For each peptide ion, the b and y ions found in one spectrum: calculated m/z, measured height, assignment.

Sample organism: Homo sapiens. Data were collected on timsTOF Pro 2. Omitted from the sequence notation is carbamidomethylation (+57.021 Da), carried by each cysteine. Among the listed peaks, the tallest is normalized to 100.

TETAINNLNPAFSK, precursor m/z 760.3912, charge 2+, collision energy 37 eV
403.182 / 39 b4
549.303 / 100 y5
630.309 / 38 b6
663.346 / 63 y6
776.430 / 50 y7
857.436 / 46 b8
890.473 / 30 y8
1004.516 / 19 y9
1117.600 / 15 y10
1188.637 / 23 y11

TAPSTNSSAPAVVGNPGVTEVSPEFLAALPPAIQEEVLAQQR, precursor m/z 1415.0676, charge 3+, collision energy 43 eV
303.178 / 81 y2
431.236 / 68 y3
502.273 / 100 y4
615.357 / 37 y5
659.299 / 20 b7
739.902 / 59 y13^2+
746.332 / 70 b8
796.444 / 50 y14^2+
817.369 / 31 b9
843.468 / 64 y7
1084.527 / 47 b12
1110.605 / 47 y20^2+
1183.595 / 21 b13
1213.654 / 21 y10
1354.660 / 61 b15
1478.796 / 54 y13
1530.804 / 61 y29^2+
1580.338 / 55 y30^2+

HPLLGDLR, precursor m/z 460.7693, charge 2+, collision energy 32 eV
235.119 / 50 b2
288.203 / 71 y2
348.203 / 48 b3
460.251 / 51 y4
518.309 / 44 b5
573.336 / 87 y5
633.336 / 40 b6
686.420 / 96 y6
746.420 / 60 b7
783.472 / 100 y7

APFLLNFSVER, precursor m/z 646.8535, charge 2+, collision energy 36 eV
316.166 / 32 b3
403.230 / 39 y3
429.250 / 67 b4
490.262 / 40 y4
637.330 / 63 y5
751.373 / 100 y6
803.445 / 25 b7
864.457 / 44 y7
977.541 / 27 y8
1124.610 / 29 y9

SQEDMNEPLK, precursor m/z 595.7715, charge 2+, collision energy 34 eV
216.098 / 100 b2
345.140 / 27 b3
357.250 / 66 y3
486.292 / 40 y4
731.376 / 41 y6
846.403 / 46 y7
975.445 / 36 y8

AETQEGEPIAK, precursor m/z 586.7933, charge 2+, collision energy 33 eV
218.150 / 9 y2
331.234 / 53 y3
428.287 / 100 y4
614.351 / 90 y6
743.393 / 59 y7
871.452 / 38 y8
972.500 / 38 y9
1101.542 / 35 y10

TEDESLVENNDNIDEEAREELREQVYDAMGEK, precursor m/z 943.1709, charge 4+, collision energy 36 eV
231.098 / 61 b2
346.124 / 90 b3
475.167 / 92 b4
562.199 / 100 b5
675.283 / 55 b6
774.352 / 53 b7
903.394 / 49 b8
1131.480 / 44 b10

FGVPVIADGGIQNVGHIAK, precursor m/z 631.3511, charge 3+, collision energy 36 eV
205.097 / 59 b2
304.166 / 34 b3
312.695 / 5 y6^2+
331.234 / 38 y3
401.218 / 21 b4
433.746 / 32 y8^2+
468.293 / 89 y4
490.288 / 45 y9^2+
500.287 / 21 b5
518.799 / 33 y10^2+
525.314 / 100 y5
547.309 / 73 y11^2+
604.823 / 24 y12^2+
613.371 / 24 b6
624.383 / 68 y6
640.341 / 48 y13^2+
696.883 / 65 y14^2+
738.426 / 78 y7
746.418 / 29 y15^2+
794.944 / 51 y16^2+
866.484 / 56 y8
913.478 / 21 b10
979.568 / 24 y9
1036.590 / 53 y10
1093.611 / 73 y11
1208.638 / 69 y12
1279.675 / 29 y13
1392.759 / 27 y14

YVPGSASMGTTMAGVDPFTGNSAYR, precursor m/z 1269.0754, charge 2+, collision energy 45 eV
1012.485 / 100 y9
1052.472 / 37 b11
1127.512 / 56 y10
1283.601 / 28 y12
1410.639 / 59 b15

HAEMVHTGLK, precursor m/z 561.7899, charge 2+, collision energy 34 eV
209.103 / 52 b2
260.197 / 43 y2
317.218 / 43 y3
338.146 / 32 b3
418.266 / 72 y4
469.186 / 35 b4
555.325 / 41 y5
568.255 / 100 b5
654.393 / 51 y6
705.314 / 46 b6
785.434 / 31 y7
806.361 / 23 b7
863.383 / 23 b8
914.476 / 58 y8
976.467 / 27 b9
985.514 / 36 y9

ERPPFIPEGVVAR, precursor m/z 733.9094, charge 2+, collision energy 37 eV
286.151 / 77 b2
444.293 / 100 y4
501.314 / 79 y5
727.410 / 60 y7
740.409 / 74 b6
1181.668 / 88 y11

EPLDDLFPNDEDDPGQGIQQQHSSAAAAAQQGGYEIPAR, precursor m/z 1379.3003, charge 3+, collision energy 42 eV
570.241 / 100 b5
830.393 / 65 b7
990.500 / 24 y9
1085.025 / 90 y21^2+
1189.596 / 58 y11
1311.144 / 75 y26^2+
1515.612 / 50 b13

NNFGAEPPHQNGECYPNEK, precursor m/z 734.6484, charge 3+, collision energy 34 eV
229.093 / 58 b2
376.162 / 25 b3
433.183 / 38 b4
470.197 / 42 y7^2+
487.251 / 37 y4
632.279 / 36 b12^2+
633.263 / 34 b6
650.314 / 37 y5
688.288 / 56 y11^2+
730.315 / 37 b7
736.815 / 68 y12^2+
776.815 / 40 b14^2+
785.341 / 100 y13^2+
810.345 / 35 y6
849.862 / 40 y14^2+
885.381 / 47 y15^2+
913.892 / 42 y16^2+
939.388 / 17 y7
987.426 / 38 y17^2+
1110.452 / 34 y9